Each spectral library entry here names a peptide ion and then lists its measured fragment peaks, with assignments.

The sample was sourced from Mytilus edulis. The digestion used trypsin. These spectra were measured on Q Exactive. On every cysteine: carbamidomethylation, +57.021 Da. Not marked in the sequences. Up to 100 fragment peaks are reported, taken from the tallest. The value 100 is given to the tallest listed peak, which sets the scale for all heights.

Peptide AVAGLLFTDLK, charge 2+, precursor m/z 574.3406
84.045 14;
84.081 25 imm. K-17;
86.097 100 imm. L/I;
87.056 3;
88.040 3 imm. D;
95.447 2;
101.071 4 int(AG-28);
101.107 3 imm. K;
102.055 18;
110.071 20;
116.071 2;
116.691 2;
120.081 52 imm. F;
127.087 2;
128.572 2;
129.065 4 int(AG);
129.102 28 y1-18;
130.086 11 y1-17;
136.076 24;
141.066 2;
141.101 5;
143.118 82 a2;
147.113 18 y1;
155.117 3;
157.133 3;
159.092 3;
169.109 2;
171.112 38 b2;
173.128 4;
175.118 14;
183.149 4;
185.056 3;
185.166 3;
187.144 3;
193.098 3;
197.128 8;
200.139 3;
201.123 5;
215.139 5;
225.118 3;
227.102 3;
227.174 2 int(LL);
228.133 3 int(VAG);
231.114 3 int(FT-18);
233.165 2 int(LF-28);
240.134 3;
242.150 18 b3;
244.165 3;
249.122 2 int(FT);
260.196 17 y2;
261.159 3 int(LF);
294.179 2;
310.213 2;
313.187 4;
315.201 3;
344.194 3;
361.529 2;
364.151 4 int(FTD);
375.224 4 y3;
384.258 3;
399.161 3;
436.226 3;
457.278 2;
473.191 2;
476.270 15 y4;
622.306 14;
623.338 24 y5;
718.374 3;
736.423 21 y6;
736.539 2;
744.153 2;
906.526 15 y8;
977.562 35 y9;
1010.330 3
Chance of being right: 0.99

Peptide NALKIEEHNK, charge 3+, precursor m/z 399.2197
83.061 2;
84.045 12 imm. E-18;
84.081 81 imm. K-17;
86.097 100 imm. L/I;
87.056 22 a1;
88.040 20;
89.071 5;
96.045 2;
99.055 2;
101.071 2;
101.108 2 imm. K;
102.055 10 imm. E;
110.072 50 imm. H;
113.071 8;
115.087 5;
120.081 13;
129.102 94 y1-18;
130.086 22 y1-17;
136.076 7;
141.066 10;
141.102 2;
142.123 2;
147.113 22 y1;
155.081 2;
157.097 2;
157.134 7;
158.092 20 a2;
159.076 2;
159.112 3;
175.119 8;
181.096 2;
186.087 6 b2;
187.143 4;
195.113 2;
197.128 6;
204.134 4;
209.103 5;
215.139 2;
218.150 5;
226.118 5;
232.075 2;
240.135 2;
242.186 7 int(LK);
244.129 7 y2-17;
249.098 2 int(EH-18);
252.109 6 int(HN);
261.156 15 y2;
267.109 2 int(EH);
294.182 2;
299.171 2 b3;
301.187 20;
304.140 2;
319.648 2 y5-18^2+;
323.206 5;
346.684 10;
355.207 9;
364.533 8;
366.176 3;
376.193 2 y6-18^2+;
379.207 2;
385.194 5 y6^2+;
396.152 2 int(EEH);
412.232 6;
432.220 2;
436.290 5;
437.219 2;
440.731 6 y7-17^2+;
449.243 17 y7^2+;
456.254 5;
467.223 2;
468.296 3;
473.241 2;
481.243 2;
489.237 5;
489.750 2;
496.237 2;
502.264 2;
505.784 10 y8^2+;
509.243 8 y4-18;
510.774 3;
518.262 7;
525.316 11;
527.257 7 y4;
538.261 2;
541.305 3 y9^2+;
546.291 2;
583.319 6;
621.263 2;
623.277 2;
624.272 2;
637.331 2;
638.286 6 y5-18;
639.280 3;
656.298 16 y5;
684.367 9;
695.418 2;
751.371 2 y6-18;
752.361 4 y6-17;
769.383 29 y6;
897.472 5 y7
Chance of being right: 0.99

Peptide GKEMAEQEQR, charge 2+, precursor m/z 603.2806
84.045 5 imm. E-18;
84.081 39 imm. K-17;
101.071 1 imm. Q;
101.107 1 imm. K;
102.055 4 imm. E;
104.053 1 imm. M;
110.072 6;
120.081 1;
122.071 1;
129.065 1;
129.102 100;
130.087 2;
139.086 3;
141.102 6;
147.112 3;
151.087 1;
158.093 2 y1-17;
167.093 4;
168.113 3 b2-18;
169.097 9 b2-17;
175.119 14 y1;
178.060 4;
185.092 1;
186.124 42 b2;
189.087 1;
195.088 11;
195.113 6;
201.087 2 int(AE);
205.097 1;
213.123 3;
223.108 1;
233.095 3 int(EM-28);
240.097 1 int(EQ-18);
240.134 5 int(KE-18);
257.113 1;
258.107 2 int(EQ);
258.145 3 int(KE);
261.090 1 int(EM);
268.129 1;
280.129 3;
286.144 6;
297.155 14 b3-18;
303.178 19 y2;
314.117 1 int(EMA-18);
315.166 21 b3;
326.128 7;
329.144 1 int(AEQ);
332.126 3 int(EMA);
370.207 4;
415.194 1 y3-17;
417.181 2;
432.221 6 y3;
446.206 4 b4;
515.290 1;
517.245 3 b5;
543.255 3 y4-17;
560.278 17 y4;
574.771 3 y9^2+;
594.277 2 p-18^2+;
646.289 1 b6;
671.307 3 y5-18;
689.320 21 y5;
693.325 3;
706.832 1;
718.343 3;
742.348 1 y6-18;
743.332 3 y6-17;
760.358 49 y6;
805.383 2;
874.376 2 y7-17;
891.399 59 y7;
962.436 2;
963.425 1;
1002.435 9 y8-18;
1003.424 7 y8-17;
1020.442 69 y8
Chance of being right: 0.99

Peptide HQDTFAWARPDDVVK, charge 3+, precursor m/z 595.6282
129.102 34 y1-18;
130.086 31 y1-17;
136.076 18;
147.113 37 y1;
155.092 21;
159.091 11 imm. W;
175.119 14;
183.112 7;
199.180 32;
200.139 7;
221.104 3;
227.175 11;
229.118 3;
230.076 10;
244.092 3;
244.165 3;
246.180 13 y2;
248.113 7 b2-18;
249.098 21 b2-17;
249.160 3;
266.124 28 b2;
327.129 7;
328.114 9 int(PDD);
342.202 3;
343.161 14;
345.248 3 y3;
361.152 3;
381.152 7 b3;
411.224 7;
412.224 7;
418.209 10;
419.211 10;
428.246 6;
456.247 14;
460.279 3 y4;
482.199 3 b4;
484.214 3 int(RPDD);
501.265 9;
522.268 3;
546.846 3;
555.254 10;
557.260 3 b9^2+;
567.312 8;
588.299 3;
590.311 3;
602.301 8;
619.319 75;
620.322 100;
626.315 3;
629.268 7 b5;
643.280 4;
663.307 4 b11^2+;
668.441 4;
672.351 4 y6;
680.395 3;
700.306 7 b6;
703.300 19;
711.815 7 b12-18^2+;
720.817 100 b12^2+;
720.942 4;
733.399 9;
741.333 16;
752.838 4;
756.354 7;
760.375 8 y13^2+;
770.350 17 b13^2+;
812.366 16;
815.895 3 y14-17^2+;
819.877 3 b14^2+;
824.409 3 y14^2+;
840.398 4;
846.444 9;
847.444 25;
849.417 3;
899.485 7 y8;
911.442 7;
945.452 9;
959.440 15;
961.475 20;
962.477 68;
974.435 3;
992.434 3;
1059.522 3;
1060.484 27;
1075.556 14;
1085.571 12 y9;
1086.557 7;
1156.600 7 y10;
1159.539 4;
1175.509 46;
1274.583 9;
1286.541 8;
1287.565 4;
1303.555 27;
1304.575 18;
1345.635 3;
1346.657 3;
1373.642 6;
1402.634 9;
1501.711 4
Chance of being right: 0.99